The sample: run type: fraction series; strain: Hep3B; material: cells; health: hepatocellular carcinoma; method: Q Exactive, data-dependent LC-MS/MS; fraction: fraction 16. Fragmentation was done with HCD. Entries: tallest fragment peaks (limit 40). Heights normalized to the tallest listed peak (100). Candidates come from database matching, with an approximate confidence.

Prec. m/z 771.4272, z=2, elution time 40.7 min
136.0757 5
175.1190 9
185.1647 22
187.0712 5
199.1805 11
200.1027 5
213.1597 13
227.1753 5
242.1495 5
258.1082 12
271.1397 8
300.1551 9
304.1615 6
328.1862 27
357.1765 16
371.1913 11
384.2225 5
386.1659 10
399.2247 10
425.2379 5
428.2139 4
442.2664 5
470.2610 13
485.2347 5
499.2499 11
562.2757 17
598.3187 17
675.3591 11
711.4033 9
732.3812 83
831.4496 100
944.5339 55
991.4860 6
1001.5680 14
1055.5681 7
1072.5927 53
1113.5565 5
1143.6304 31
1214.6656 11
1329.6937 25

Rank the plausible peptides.
VLDAAQIVGLNC(cam)LR [99%]

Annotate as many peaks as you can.
175.1190 y1; 562.2757 y4; 675.3591 y5; 732.3812 y6; 831.4496 y7; 944.5339 y8; 1072.5927 y9; 1143.6304 y10; 1214.6656 y11; 1329.6937 y12; 213.1597 b2; 328.1862 b3; 399.2247 b4; 470.2610 b5; 598.3187 b6; 711.4033 b7; 1055.5681 y9-NH3; 185.1647 a2; 442.2664 a5; 187.0712 DA internal; 200.1027 AQ internal; 242.1495 QI internal; 258.1082 DAA internal; 271.1397 AAQ internal; 300.1551 LDA internal; 371.1913 LDAA internal; 384.2225 AAQI internal; 386.1659 DAAQ internal

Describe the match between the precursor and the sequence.
The error is +0.2 ppm, given a calculated m/z of 771.4271.

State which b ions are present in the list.
b2, b3, b4, b5, b6 and b7.